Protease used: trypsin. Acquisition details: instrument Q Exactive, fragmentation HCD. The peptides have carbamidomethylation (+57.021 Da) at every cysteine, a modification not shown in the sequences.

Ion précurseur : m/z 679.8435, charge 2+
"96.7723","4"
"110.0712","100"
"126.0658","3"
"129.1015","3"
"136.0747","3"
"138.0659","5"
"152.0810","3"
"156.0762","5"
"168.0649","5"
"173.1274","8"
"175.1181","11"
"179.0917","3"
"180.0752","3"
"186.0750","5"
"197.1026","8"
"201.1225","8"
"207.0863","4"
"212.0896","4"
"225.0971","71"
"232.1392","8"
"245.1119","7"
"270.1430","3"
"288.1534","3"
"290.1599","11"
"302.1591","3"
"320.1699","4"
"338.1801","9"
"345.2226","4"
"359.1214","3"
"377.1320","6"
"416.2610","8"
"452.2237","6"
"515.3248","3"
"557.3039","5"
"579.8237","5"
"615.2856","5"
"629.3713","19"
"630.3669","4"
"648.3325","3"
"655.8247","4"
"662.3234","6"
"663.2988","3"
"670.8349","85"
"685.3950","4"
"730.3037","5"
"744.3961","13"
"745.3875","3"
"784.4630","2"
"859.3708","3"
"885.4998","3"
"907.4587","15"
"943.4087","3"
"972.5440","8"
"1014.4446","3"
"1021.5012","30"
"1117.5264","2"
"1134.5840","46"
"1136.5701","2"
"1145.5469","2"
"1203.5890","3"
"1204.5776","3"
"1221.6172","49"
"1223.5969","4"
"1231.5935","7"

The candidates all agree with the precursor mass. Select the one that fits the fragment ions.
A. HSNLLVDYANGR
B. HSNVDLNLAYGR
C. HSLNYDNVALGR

It is C, HSLNYDNVALGR.

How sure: 0.99
What each peak is: imm H = 110.0712 | imm Y = 136.0747 | internal-SL-CO = 173.1274 | y1 = 175.1181 | a2 = 197.1026 | internal-SL = 201.1225 | b2-H2O = 207.0863 | b2 = 225.0971 | y2 = 232.1392 | b3-H2O = 320.1699 | b3 = 338.1801 | y3 = 345.2226 | y4 = 416.2610 | b4 = 452.2237 | y5 = 515.3248 | b5 = 615.2856 | y6 = 629.3713 | p-H2O(2+) = 670.8349 | y7 = 744.3961 | y8 = 907.4587 | y9 = 1021.5012 | y10 = 1134.5840 | y11 = 1221.6172